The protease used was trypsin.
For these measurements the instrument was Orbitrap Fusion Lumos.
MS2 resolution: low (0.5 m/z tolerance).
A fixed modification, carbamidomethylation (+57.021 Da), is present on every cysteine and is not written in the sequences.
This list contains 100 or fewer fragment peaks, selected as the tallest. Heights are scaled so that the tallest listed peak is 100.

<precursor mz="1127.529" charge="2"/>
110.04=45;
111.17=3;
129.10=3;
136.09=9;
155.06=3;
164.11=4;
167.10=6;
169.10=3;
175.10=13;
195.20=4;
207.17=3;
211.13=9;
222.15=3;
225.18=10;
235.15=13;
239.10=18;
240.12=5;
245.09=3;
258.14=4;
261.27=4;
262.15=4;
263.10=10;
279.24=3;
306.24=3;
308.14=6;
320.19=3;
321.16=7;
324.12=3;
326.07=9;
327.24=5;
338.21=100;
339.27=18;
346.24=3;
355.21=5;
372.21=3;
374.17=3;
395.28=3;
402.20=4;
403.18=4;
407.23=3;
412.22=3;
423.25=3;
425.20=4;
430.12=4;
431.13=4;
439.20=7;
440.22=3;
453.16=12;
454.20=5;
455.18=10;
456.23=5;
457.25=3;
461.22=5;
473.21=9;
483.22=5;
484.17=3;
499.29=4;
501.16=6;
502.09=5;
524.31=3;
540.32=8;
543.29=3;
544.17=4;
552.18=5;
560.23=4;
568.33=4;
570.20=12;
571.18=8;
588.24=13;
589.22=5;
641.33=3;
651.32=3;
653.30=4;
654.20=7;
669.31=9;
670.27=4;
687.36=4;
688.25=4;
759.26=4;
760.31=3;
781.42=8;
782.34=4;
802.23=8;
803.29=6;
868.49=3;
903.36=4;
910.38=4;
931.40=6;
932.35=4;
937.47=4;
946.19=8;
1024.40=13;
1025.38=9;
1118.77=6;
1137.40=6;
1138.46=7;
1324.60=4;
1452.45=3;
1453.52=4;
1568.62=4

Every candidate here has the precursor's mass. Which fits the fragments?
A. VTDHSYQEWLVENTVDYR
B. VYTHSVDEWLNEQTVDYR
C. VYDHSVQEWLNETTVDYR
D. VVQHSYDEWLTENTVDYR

Select B (VYTHSVDEWLNEQTVDYR). Matched b and y ions per candidate: 6 for A, 17 for B, 6 for C and 6 for D.

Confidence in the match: 0.99
Ions assigned:
m/z 110.04: H immonium
m/z 136.09: Y immonium
m/z 175.10: y(1)
m/z 235.15: a(2)
m/z 245.09: b(2)-H2O
m/z 263.10: b(2)
m/z 320.19: y(2)-H2O
m/z 321.16: y(2)-NH3
m/z 338.21: y(2)
m/z 346.24: b(3)-H2O
m/z 453.16: y(3)
m/z 454.20: y(3) isotope
m/z 473.21: a(4)
m/z 483.22: b(4)-H2O
m/z 501.16: b(4)
m/z 552.18: y(4)
m/z 570.20: b(5)-H2O
m/z 588.24: b(5)
m/z 589.22: b(5) isotope
m/z 653.30: y(5)
m/z 669.31: b(6)-H2O
m/z 670.27: b(6)-H2O isotope
m/z 687.36: b(6)
m/z 781.42: y(6)
m/z 782.34: y(6) isotope
m/z 802.23: b(7)
m/z 903.36: a(8)
m/z 910.38: y(7)
m/z 931.40: b(8)
m/z 932.35: b(8) isotope
m/z 946.19: y(15)++
m/z 1024.40: y(8)
m/z 1025.38: y(8) isotope